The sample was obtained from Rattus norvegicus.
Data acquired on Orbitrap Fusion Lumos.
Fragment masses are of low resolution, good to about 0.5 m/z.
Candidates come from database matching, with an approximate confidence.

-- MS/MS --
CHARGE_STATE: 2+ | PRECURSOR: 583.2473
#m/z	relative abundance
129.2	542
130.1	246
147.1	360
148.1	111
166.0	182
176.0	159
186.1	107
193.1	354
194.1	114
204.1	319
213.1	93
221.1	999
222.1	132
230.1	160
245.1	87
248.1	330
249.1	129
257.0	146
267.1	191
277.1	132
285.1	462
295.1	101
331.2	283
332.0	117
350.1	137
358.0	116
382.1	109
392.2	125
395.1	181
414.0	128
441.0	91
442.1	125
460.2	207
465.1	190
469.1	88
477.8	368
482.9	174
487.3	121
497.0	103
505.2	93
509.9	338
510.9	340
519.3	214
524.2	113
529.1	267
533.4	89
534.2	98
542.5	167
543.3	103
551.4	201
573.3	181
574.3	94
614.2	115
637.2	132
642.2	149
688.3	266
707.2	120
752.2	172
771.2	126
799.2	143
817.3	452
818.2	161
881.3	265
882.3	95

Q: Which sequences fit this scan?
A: M[+15.9949]HEDIEM[+15.9949]TK
Match confidence: almost certain, 99%

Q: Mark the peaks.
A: [(129.2, "y1-H2O"), (285.1, "b2"), (147.1, "y1"), (509.9, "y8++"), (248.1, "y2"), (529.1, "b4"), (881.3, "y7"), (267.1, "b2-H2O"), (395.1, "y3"), (752.2, "y6"), (230.1, "y2-H2O"), (642.2, "b5"), (257.0, "a2"), (637.2, "y5"), (414.0, "b3"), (771.2, "b6"), (524.2, "y4"), (882.3, "y7 isotope")]

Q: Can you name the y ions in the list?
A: y1, y2, y3, y4, y5, y6, y7 and y8.

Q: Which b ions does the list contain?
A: b2, b3, b4, b5 and b6.

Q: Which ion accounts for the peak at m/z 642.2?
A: m/z 642.2, ion b5, the first 5 residues (MHEDI), charge 1+.